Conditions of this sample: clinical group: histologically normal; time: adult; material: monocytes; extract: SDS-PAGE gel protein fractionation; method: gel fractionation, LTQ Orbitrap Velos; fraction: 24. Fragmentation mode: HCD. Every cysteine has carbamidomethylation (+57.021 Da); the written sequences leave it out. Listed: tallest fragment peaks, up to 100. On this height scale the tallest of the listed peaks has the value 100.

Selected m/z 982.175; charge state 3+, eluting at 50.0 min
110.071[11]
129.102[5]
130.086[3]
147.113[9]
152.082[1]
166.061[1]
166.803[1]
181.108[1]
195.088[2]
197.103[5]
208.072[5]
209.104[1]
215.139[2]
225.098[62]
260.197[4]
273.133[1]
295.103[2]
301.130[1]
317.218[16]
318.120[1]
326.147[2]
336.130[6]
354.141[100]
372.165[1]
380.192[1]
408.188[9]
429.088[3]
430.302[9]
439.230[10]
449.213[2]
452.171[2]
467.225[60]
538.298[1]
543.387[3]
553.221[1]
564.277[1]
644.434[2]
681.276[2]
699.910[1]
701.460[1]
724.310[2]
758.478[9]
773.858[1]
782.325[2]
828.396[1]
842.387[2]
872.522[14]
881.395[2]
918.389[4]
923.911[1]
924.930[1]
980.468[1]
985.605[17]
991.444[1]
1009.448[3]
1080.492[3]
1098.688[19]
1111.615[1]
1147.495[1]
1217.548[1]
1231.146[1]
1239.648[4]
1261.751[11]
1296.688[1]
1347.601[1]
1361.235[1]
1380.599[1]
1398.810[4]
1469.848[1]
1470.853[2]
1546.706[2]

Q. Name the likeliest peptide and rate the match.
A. SHELPCGHTQTVQAHYILNGGTLLGLK
Estimated confidence: very high, 99%

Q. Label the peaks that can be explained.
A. imm. H (110.071); y1-H2O+ (129.102); y1-NH3+ (130.086); y1+ (147.113); internal AH-CO (181.108); internal GH (195.088); a2+ (197.103); internal AH (209.104); internal TL (215.139); b2+ (225.098); y2+ (260.197); internal HY-CO (273.133); internal HY (301.130); y3+ (317.218); a3+ (326.147); b3-H2O+ (336.130); b3+ (354.141); internal AHY (372.165); internal HEL (380.192); y4+ (430.302); a4+ (439.230); b4-H2O+ (449.213); internal PCGH (452.171); b4+ (467.225); y5+ (543.387); internal PCGHT (553.221); b5+ (564.277); y6+ (644.434); internal PCGHTQ (681.276); y13++ (699.910); y7+ (701.460); b6+ (724.310); y8+ (758.478); b14++ (773.858); b15++ (842.387); y9+ (872.522); b8+ (918.389); b16++ (923.911); b17++ (980.468); y10+ (985.605); y11+ (1098.688); b10+ (1147.495); y23-NH3++ (1231.146); y23++ (1239.648); y12+ (1261.751); b12+ (1347.601); y13+ (1398.810); y14+ (1469.848); y14+ isotope (1470.853); b14+ (1546.706)

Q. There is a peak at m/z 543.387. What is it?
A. At m/z 543.387 the ion is y5+, which denotes the last 5 residues (LLGLK), charge 1+.

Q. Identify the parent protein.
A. Alpha-2-macroglobulin (A2M, P01023), residues 465 to 491.

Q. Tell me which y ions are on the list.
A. y1, y2, y3, y4, y5, y6, y7, y8, y9, y10, y11, y12, y13, y14 and y23.

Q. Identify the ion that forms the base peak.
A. m/z: 354.141 | Ion: b3+ | Description: the first 3 residues (SHE), charge 1+